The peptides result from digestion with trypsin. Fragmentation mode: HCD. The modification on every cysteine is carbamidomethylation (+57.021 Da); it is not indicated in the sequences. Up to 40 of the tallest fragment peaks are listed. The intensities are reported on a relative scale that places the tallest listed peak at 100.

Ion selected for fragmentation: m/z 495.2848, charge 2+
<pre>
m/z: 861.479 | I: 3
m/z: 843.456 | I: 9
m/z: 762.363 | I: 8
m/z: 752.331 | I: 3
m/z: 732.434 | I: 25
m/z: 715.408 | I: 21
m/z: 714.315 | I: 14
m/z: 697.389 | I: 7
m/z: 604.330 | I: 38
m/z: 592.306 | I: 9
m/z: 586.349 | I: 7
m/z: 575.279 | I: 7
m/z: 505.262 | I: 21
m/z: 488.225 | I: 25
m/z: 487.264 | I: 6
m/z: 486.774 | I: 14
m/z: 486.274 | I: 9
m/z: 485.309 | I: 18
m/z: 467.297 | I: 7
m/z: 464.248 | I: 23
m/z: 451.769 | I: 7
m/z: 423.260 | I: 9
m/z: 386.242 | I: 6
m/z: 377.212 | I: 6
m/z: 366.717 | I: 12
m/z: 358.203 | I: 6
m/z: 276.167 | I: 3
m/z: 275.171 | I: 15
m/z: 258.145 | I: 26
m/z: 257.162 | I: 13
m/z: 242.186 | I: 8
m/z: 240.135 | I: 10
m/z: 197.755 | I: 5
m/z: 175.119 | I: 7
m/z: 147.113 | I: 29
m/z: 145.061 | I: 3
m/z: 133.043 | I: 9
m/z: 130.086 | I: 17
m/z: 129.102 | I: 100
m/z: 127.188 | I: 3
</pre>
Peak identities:
- 147.113: y1
- 275.171: y2
- 505.262: y4
- 604.330: y5
- 386.242: b3
- 485.309: b4
- 715.408: b6
- 358.203: b6^2+
- 843.456: b7
- 129.102: y1-H2O
- 130.086: y1-NH3
- 257.162: y2-H2O
- 258.145: y2-NH3
- 467.297: b4-H2O
- 697.389: b6-H2O
- 486.774: precursor-NH3^2+
Sequences that fit: {"KKEVETQK": 0.85, "KEKVETQK": 0.10}
Modified residues: none
Chemical formula: C42H76N12O15
Precursor error: -0.3 ppm
Explained intensity: 61%
Order taken from the database: K1-E3, E5-T6